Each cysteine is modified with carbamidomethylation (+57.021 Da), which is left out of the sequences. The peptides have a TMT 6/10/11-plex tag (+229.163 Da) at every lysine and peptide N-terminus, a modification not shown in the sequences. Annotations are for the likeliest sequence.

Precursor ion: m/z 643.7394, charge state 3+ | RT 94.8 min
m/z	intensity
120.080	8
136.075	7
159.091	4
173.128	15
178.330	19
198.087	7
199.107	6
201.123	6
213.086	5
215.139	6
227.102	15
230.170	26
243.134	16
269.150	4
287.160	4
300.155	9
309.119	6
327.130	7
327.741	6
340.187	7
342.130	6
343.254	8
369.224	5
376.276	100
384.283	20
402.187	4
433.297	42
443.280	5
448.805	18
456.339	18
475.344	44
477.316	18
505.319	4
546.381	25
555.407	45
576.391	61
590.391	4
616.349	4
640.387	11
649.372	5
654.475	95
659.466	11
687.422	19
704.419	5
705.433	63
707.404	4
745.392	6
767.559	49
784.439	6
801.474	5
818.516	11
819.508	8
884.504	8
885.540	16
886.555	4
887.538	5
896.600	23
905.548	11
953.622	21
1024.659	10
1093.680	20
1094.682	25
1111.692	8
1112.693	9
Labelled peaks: y1 +K = 376.276, y2 +V = 475.344, y3 +T = 576.391, y4 +E = 705.433, y5 +L = 818.516, y6 +S = 905.548, b1 +L = 343.254, b2 +I = 456.339, b3 +V = 555.407, b4 +V = 654.475, b5 +L = 767.559, b6 +E = 896.600, b7 +G = 953.622, b8 +A = 1024.659, b9 +S = 1111.692, y4-H2O = 687.422, y6-H2O = 887.538, b9-H2O = 1093.680, int. SL-CO = 173.128, int. SL = 201.123, int. LE-CO = 215.139, int. LE = 243.134, int. LEG = 300.155, tag ion = 230.170, b9-H2O isotope = 1094.682, b9 isotope = 1112.693
Proposed peptide: LIVVLEGASLETVK, probability 0.99
Monoisotopic mass: 1928.1964 Da
Precursor mass error: +0.0 ppm
Matched intensity: 67%
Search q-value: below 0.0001
Source protein: Ribosomal RNA small subunit methyltransferase NEP1 (EMG1, Q92979)
Organism: Homo sapiens
Precursor neutral mass: 1928.196 Da

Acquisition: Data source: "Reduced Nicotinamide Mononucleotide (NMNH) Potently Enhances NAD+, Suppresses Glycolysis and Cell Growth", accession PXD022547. Taxon: Homo sapiens. Sample details: material: cultured cells. The peptides result from digestion with trypsin. These are HCD spectra acquired on Orbitrap Fusion Lumos.